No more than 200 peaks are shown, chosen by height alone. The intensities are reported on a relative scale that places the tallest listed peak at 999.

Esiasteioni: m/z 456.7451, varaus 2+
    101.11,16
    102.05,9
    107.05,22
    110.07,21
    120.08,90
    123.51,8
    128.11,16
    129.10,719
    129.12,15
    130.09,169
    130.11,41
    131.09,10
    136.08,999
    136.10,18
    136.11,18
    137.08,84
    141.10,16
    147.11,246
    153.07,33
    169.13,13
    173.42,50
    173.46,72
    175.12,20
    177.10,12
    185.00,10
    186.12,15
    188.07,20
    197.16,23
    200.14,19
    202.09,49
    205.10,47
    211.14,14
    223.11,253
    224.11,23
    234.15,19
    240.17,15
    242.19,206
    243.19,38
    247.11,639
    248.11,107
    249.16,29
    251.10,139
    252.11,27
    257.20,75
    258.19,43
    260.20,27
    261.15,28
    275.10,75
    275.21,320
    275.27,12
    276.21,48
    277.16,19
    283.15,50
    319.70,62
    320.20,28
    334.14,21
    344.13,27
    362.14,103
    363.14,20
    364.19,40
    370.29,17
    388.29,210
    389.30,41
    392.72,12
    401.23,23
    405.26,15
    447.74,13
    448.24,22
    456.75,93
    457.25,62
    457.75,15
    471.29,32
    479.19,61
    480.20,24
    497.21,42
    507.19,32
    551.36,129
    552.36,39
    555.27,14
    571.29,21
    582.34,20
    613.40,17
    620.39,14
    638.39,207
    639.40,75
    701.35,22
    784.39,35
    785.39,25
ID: [Gln->pyro-Glu]-QYSYLKK (confidence 0.99)
Modifications: cyclisation to pyroglutamate on the N-terminus | Cleavages seen: 6 of 6 | Protein match: DegT/DnrJ/EryC1/StrS aminotransferase family protein (degT, D5RFH1) | Location: 18-24 | Protein's organism: Fusobacterium nucleatum | Measured neutral mass: 911.476 Da
Peak annotations: 101.11 -> Imm-K, 129.10 -> y(1)-H2O, 130.09 -> y(1)-NH3, 130.11 -> y(1)-H2O M+1, 131.09 -> y(1)-NH3 M+1, 136.08 -> Imm-Y, 137.08 -> Imm-Y M+1, 147.11 -> y(1), 223.11 -> int(YS-CO), 224.11 -> int(YS-CO) M+1, 242.19 -> int(LK), 243.19 -> int(LK) M+1, 247.11 -> a(2), 248.11 -> a(2) M+1, 251.10 -> int(YS), 252.11 -> int(YS) M+1, 257.20 -> y(2)-H2O, 258.19 -> y(2)-NH3, 275.10 -> b(2), 275.21 -> y(2), 319.70 -> y(5)²⁺, 320.20 -> y(5)²⁺ M+1, 334.14 -> a(3), 344.13 -> b(3)-H2O, 362.14 -> b(3), 363.14 -> b(3) M+1, 364.19 -> int(SYL), 388.29 -> y(3), 389.30 -> y(3) M+1, 392.72 -> y(6)-NH3²⁺, 401.23 -> y(6)²⁺, 447.74 -> prec-H2O²⁺, 448.24 -> prec-NH3²⁺, 456.75 -> prec²⁺, 457.25 -> prec²⁺ M+1, 457.75 -> prec²⁺ M+2, 507.19 -> b(4)-H2O, 551.36 -> y(4), 552.36 -> y(4) M+1, 638.39 -> y(5), 639.40 -> y(5) M+1

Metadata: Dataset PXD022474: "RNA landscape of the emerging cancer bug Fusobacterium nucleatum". Sample: Fusobacterium nucleatum subsp. nucleatum ATCC 23726. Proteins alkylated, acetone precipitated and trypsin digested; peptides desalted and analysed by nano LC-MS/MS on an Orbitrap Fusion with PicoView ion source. Sample details: strain: ATCC 23726. Proteins were subjected to digestion with trypsin. Acquisition: HCD on Orbitrap Fusion.